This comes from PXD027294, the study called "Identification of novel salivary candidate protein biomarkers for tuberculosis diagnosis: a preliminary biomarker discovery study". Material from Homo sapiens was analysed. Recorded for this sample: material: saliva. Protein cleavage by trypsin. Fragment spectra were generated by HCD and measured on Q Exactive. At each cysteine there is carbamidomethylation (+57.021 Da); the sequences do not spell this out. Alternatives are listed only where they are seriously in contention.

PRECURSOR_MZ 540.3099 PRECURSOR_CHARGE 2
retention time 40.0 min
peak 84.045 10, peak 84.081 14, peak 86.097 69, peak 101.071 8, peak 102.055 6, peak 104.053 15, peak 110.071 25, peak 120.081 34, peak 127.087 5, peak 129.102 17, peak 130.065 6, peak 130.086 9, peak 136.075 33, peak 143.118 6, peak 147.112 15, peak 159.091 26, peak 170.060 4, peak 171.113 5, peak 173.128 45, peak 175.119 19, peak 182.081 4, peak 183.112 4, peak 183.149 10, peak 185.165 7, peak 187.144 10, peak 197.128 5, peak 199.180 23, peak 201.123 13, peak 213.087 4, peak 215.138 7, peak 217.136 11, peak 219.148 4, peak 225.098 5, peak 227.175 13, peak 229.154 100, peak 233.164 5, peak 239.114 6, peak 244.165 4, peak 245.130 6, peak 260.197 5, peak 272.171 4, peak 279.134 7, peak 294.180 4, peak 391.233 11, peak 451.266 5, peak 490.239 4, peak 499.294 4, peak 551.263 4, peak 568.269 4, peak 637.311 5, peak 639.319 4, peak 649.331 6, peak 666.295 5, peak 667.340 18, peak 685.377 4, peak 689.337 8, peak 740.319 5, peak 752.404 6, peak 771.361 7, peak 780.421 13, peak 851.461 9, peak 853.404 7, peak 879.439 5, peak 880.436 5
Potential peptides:
* VLTHSELAPL | 55%
Neutral mass: 1078.605 Da
Annotated peaks:
84.05,Imm-E-H2O
86.10,Imm-L/I
102.06,Imm-E
110.07,Imm-H
185.17,a2
229.15,y2
451.27,b4
649.33,b6-H2O
667.34,b6
780.42,b7
851.46,b8